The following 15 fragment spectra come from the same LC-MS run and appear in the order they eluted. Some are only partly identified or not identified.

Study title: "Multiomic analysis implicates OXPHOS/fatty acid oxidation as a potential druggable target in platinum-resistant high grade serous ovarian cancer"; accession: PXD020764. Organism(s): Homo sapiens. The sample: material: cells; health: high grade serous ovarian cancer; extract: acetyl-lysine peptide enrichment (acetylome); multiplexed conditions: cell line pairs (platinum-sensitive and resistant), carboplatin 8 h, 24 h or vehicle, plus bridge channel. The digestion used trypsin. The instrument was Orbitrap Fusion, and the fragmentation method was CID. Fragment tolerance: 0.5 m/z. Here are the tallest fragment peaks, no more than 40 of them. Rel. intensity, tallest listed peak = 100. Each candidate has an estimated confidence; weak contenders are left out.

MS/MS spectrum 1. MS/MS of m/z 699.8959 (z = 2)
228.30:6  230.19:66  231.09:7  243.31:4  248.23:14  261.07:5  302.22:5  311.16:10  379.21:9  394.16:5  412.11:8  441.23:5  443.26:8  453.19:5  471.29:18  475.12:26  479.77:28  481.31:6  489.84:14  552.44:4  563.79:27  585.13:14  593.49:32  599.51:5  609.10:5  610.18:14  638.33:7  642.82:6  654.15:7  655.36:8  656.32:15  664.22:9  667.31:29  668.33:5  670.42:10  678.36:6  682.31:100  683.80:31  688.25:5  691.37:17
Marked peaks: nothing assigned
Match: unknown

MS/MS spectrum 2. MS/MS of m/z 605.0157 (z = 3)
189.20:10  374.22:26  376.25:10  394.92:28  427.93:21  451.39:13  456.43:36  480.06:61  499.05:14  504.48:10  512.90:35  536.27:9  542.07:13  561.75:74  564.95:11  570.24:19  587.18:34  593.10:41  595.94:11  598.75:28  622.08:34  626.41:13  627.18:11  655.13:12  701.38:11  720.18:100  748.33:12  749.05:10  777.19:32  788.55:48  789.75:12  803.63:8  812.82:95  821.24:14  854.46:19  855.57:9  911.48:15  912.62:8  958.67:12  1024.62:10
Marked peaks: nothing assigned
Match: none found

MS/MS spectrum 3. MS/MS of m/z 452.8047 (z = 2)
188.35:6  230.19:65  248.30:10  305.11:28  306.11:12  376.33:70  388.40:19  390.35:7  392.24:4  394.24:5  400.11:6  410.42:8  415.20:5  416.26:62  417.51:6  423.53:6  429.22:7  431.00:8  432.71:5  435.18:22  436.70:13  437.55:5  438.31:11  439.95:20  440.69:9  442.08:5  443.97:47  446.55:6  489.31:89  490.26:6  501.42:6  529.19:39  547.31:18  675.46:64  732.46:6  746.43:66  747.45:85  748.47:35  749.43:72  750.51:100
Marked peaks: nothing assigned
Match: no reliable match

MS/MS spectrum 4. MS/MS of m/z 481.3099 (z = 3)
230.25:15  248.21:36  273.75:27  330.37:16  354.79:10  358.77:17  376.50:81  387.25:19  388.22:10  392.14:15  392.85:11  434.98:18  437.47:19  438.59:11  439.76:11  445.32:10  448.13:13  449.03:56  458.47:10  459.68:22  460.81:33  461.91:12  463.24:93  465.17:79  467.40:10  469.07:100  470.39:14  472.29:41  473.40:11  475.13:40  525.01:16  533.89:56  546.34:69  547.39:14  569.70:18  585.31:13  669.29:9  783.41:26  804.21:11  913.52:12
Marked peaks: 376.50 y1 | 546.34 y2 | 273.75 y2++ | 330.37 y3++ | 358.77 y4++ | 387.25 y5++ | 669.29 b5 | 783.41 b7 | 392.14 b7++ | 449.03 b8++ | 533.89 b9++ | 354.79 b6-H2O++ | 439.76 b8-H2O++ | 525.01 b9-H2O++ | 547.39 y2 13C
Match: [TMT6plex]-GPLATGGIK[Acetyl]K[TMT6plex]
Est. probability: 0.99
Elemental formula: C60[13C]8H118N14[15N]2O17
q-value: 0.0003

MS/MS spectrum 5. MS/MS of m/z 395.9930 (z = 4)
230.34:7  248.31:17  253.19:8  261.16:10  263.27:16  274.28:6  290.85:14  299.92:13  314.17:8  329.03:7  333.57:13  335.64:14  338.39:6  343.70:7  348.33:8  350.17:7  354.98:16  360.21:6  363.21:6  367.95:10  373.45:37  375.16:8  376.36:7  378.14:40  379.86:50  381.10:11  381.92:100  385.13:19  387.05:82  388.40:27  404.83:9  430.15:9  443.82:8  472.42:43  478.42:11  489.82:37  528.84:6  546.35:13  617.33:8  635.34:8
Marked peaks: 274.28 y2 | 404.83 y6++ | 546.35 y9++ | 387.05 b5++
Match: [TMT6plex]-M[Oxidation]LGILVQHK[Acetyl]VR
Est. probability: 0.25

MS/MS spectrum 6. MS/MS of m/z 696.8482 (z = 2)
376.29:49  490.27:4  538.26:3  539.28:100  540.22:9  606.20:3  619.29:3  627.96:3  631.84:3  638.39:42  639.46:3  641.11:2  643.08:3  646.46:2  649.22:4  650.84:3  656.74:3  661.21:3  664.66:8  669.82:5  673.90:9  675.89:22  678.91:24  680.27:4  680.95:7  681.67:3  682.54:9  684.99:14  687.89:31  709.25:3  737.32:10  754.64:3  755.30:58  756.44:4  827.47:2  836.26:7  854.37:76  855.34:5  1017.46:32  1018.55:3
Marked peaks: nothing assigned
Match: no peptide assigned

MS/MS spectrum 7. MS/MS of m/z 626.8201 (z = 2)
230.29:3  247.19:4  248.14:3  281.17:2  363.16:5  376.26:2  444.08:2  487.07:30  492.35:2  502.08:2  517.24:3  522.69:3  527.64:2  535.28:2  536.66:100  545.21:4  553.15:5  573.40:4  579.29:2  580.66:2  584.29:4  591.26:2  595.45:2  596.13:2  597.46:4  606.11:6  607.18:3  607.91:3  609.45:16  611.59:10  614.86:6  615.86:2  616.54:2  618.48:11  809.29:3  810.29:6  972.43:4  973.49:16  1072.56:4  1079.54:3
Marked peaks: nothing assigned
Match: unknown

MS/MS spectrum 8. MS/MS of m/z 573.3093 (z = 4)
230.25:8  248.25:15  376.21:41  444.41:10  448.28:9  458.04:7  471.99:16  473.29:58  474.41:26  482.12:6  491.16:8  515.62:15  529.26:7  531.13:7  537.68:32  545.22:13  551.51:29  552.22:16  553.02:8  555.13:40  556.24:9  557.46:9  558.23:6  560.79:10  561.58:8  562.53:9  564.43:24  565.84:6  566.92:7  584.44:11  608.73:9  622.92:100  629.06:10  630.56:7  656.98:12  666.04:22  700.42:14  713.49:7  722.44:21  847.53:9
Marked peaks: 376.21 y1 | 584.44 y8++ | 666.04 y9++ | 444.41 y9+++ | 722.44 y10++ | 482.12 y10+++ | 531.13 y11+++ | 700.42 b5 | 847.53 b6 | 562.53 b8++ | 473.29 y2-NH3 | 656.98 y9-H2O++ | 713.49 y10-H2O++
Match: [TMT6plex]-ATLNAFLYHMGQHSNK[TMT6plex]
Est. probability: 0.60

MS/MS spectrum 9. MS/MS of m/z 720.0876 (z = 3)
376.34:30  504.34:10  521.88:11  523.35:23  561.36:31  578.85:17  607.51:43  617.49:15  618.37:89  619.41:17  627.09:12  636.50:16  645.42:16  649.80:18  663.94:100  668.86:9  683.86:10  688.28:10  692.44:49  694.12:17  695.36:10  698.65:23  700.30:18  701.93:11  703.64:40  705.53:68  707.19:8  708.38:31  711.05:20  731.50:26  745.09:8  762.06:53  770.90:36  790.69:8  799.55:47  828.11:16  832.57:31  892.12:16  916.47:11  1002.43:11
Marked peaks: nothing assigned
Match: no confident match

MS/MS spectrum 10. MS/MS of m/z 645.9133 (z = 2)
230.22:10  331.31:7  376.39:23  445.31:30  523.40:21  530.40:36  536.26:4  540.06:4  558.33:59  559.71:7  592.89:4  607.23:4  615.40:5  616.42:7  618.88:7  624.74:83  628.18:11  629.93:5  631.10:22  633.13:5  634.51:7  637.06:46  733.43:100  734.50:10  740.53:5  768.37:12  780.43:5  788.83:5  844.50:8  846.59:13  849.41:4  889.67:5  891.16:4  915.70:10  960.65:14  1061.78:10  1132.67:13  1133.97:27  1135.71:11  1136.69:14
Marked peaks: 376.39 y1 | 523.40 y2 | 733.43 y4 | 846.59 y5 | 960.65 y6 | 331.31 b1 | 445.31 b2 | 558.33 b3 | 768.37 b5 | 915.70 b6 | 530.40 a3 | 740.53 a5 | 637.06 parent-H2O++ | 734.50 y4 13C
Match: [TMT6plex]-TNLPIFK[TMT6plex]
Est. probability: 0.65

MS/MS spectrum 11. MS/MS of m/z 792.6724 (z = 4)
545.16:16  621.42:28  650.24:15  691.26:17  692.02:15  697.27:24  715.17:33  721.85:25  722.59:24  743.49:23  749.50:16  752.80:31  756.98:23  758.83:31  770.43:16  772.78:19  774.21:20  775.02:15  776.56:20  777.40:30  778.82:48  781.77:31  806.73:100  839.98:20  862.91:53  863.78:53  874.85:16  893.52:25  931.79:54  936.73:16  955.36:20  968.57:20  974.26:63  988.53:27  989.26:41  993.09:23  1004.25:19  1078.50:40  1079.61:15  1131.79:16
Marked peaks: nothing assigned
Match: unidentified

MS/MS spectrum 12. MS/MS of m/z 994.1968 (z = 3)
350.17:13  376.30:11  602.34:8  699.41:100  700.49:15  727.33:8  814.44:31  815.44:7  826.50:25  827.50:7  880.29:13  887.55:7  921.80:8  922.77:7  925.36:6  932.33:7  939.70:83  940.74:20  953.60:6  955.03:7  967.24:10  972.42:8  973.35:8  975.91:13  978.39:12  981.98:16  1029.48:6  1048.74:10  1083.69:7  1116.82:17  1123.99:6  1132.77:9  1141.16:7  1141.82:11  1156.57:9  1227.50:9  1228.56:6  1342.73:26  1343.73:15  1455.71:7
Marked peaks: nothing assigned
Match: no peptide assigned

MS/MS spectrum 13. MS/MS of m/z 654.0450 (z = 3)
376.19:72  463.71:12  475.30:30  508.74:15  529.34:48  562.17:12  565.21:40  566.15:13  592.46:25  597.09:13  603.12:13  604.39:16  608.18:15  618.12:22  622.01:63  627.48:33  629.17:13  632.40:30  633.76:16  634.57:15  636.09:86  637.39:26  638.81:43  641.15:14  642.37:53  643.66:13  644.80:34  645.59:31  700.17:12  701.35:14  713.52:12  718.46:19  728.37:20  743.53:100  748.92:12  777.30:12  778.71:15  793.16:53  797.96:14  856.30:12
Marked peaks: 376.19 y1 | 475.30 y2 | 604.39 y3 | 718.46 y4 | 636.09 y9++ | 508.74 b7++ | 565.21 b8++ | 622.01 b9++ | 743.53 b11++ | 793.16 b12++ | 701.35 y4-NH3
Match: [TMT6plex]-MAEEVGK[Acetyl]LLNEVK[TMT6plex]
Est. probability: 0.90
Elemental formula: C81[13C]8H152N18[15N]2O26S
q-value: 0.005
Protein's organism: Homo sapiens

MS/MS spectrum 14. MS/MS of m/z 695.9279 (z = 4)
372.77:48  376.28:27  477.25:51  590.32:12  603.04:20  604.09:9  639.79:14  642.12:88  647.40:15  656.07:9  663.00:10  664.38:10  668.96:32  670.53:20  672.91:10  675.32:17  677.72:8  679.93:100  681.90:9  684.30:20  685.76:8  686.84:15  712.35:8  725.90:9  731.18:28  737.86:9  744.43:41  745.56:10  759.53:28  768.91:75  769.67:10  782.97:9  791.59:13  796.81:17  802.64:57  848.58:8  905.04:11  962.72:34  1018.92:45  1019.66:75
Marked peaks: nothing assigned
Match: unknown

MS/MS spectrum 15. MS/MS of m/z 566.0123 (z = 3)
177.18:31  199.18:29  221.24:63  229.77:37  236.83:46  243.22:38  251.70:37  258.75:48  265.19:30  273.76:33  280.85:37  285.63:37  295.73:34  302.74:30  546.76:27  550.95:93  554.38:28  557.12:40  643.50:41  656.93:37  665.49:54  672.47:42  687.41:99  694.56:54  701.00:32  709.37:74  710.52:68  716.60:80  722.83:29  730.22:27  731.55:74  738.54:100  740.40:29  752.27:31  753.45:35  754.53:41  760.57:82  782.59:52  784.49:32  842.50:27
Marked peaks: nothing assigned
Match: none found